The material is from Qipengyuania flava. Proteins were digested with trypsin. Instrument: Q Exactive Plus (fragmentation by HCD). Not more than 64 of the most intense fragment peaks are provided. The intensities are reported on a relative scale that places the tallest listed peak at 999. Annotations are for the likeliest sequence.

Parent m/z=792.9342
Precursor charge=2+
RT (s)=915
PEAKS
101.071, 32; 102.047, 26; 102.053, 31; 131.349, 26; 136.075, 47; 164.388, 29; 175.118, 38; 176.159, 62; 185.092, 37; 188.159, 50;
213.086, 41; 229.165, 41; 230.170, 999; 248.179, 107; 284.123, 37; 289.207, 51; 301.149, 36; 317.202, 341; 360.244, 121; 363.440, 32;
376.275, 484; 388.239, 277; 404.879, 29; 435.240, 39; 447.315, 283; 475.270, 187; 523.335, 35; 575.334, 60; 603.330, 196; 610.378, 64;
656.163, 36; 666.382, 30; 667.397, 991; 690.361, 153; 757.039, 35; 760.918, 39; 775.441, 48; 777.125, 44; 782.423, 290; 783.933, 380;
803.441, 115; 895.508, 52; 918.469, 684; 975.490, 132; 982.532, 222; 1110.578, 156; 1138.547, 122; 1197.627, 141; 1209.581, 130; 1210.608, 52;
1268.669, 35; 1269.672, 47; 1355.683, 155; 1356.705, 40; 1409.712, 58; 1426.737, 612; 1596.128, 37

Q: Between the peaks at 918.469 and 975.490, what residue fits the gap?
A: The gap is 57.021, which matches glycine (G), residue mass 57.021.

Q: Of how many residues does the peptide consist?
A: 11 amino acid residues.

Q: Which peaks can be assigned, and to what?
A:
- immonium Q, 101.071
- immonium Y, 136.075
- intact tag, 230.170
- a1, 289.207
- b1, 317.202
- a2, 360.244
- y1, 376.275
- b2, 388.239
- y2, 447.315
- b3, 475.270
- a4, 575.334
- b4, 603.330
- y3, 610.378
- y4, 667.397
- b5, 690.361
- y5, 782.423
- precursor-H2O^2, 783.933
- b6, 803.441
- y6, 895.508
- b7, 918.469
- b8, 975.490
- y7, 982.532
- b9, 1138.547
- y9, 1197.627
- b10, 1209.581
- y10, 1268.669
- y10 13C, 1269.672

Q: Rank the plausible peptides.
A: [+229.1629]-SASQSLDGYAK[+229.1629] [99%]

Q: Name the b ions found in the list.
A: b1, b2, b3, b4, b5, b6, b7, b8, b9 and b10.

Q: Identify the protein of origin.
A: DUF883 domain-containing protein (EKJ_16590, A0A3T1CIL0), residues 158 to 168 (not unique: other genes encoding it, 1).

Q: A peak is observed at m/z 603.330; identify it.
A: Identity of m/z 603.330: b4 - the first 4 residues (SASQ), charge 1+.